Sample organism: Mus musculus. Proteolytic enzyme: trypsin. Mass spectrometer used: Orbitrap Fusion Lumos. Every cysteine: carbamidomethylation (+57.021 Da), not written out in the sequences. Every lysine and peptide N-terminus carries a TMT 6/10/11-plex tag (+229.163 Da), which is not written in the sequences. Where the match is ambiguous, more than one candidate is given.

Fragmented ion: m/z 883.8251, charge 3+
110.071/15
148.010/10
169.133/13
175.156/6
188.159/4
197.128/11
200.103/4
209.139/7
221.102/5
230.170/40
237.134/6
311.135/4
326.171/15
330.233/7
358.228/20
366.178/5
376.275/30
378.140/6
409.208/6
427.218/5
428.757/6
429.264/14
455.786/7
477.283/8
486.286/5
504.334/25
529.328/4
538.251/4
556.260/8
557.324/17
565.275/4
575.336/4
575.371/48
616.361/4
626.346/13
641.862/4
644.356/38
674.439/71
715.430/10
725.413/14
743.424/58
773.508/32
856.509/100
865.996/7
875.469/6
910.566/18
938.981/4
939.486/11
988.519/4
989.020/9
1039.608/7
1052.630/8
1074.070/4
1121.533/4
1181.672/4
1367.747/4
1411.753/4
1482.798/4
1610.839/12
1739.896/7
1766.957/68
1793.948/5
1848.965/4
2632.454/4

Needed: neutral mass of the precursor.
2648.453 Da, which is the difference m/z − 1.00728 multiplied by 3.

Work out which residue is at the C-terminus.
Lysine, written K.

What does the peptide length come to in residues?
Residue count: 21.

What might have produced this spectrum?
QAGASVLPVETEAQEHVVAQK
Confidence: 99%

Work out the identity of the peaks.
  110.071 H immonium
  169.133 internal PV-CO
  197.128 internal PV
  200.103 internal AQ
  209.139 internal HV-CO
  230.170 whole tag
  237.134 internal HV
  326.171 internal PVE
  330.233 a1
  358.228 b1
  366.178 internal EHV
  376.275 y1
  427.218 internal PVET
  429.264 b2
  455.786 y6(2+)
  486.286 b3
  504.334 y2
  529.328 a4
  556.260 internal PVETE
  557.324 b4
  575.336 y8-H2O(2+)
  575.371 y3
  616.361 a5
  626.346 b5-H2O
  644.356 b5
  674.439 y4
  715.430 a6
  725.413 b6-H2O
  743.424 b6
  773.508 y5
  856.509 b7
  910.566 y6
  938.981 b16(2+)
  988.519 b17(2+)
  1039.608 y7
  1052.630 b9
  1074.070 y18-NH3(2+)
  1181.672 b10
  1367.747 y10
  1411.753 b12
  1482.798 b13
  1739.896 b15
  1793.948 y14

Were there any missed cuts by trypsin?
Zero.